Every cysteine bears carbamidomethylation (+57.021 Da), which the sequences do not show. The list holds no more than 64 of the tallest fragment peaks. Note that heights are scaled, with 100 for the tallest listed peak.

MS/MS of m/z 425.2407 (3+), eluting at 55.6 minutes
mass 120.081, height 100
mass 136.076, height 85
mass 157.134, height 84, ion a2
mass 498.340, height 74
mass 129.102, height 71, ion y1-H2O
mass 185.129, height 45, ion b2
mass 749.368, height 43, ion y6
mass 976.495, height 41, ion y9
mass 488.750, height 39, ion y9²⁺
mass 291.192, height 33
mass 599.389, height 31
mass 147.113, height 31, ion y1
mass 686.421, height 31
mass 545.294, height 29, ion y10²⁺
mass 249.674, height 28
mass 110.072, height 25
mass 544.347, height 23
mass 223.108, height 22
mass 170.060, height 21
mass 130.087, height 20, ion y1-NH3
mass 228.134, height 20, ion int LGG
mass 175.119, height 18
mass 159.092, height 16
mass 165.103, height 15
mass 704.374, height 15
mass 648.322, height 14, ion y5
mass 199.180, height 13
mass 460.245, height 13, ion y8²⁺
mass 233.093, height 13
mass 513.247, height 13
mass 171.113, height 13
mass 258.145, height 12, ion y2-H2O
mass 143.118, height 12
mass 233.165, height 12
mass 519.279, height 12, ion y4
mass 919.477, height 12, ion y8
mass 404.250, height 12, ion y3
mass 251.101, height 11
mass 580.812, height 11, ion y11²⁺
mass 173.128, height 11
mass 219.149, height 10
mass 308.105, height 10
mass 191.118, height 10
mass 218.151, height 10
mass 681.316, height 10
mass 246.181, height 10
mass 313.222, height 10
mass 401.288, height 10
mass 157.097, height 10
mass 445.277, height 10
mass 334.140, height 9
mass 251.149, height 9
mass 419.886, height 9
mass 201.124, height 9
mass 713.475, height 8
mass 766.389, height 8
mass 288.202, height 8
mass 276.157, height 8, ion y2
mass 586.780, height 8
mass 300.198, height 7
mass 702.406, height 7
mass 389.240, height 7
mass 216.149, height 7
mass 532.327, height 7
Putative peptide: LALGGLTEDKEK (confidence 0.99)
Molecular formula: C55H96N14O20
Share of listed intensity explained: 38%
Cleavages seen: 10 of 11
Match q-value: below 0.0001
Organism: Mus musculus
Residues whose order the peaks leave open: G5-L6
Probably mixed in: YSTPLIR [z=2] - y1 175.12, b2 251.10, y2 288.20, y3 401.29, y4 498.34, y5 599.39, y6 686.42

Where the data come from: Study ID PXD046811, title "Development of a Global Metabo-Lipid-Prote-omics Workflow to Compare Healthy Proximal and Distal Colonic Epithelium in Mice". The origin of the sample is Mus musculus. Sample details: genotype: wild type; health: healthy. The proteins were cleaved with trypsin. Fragment spectra were generated by HCD and measured on Q Exactive HF-X.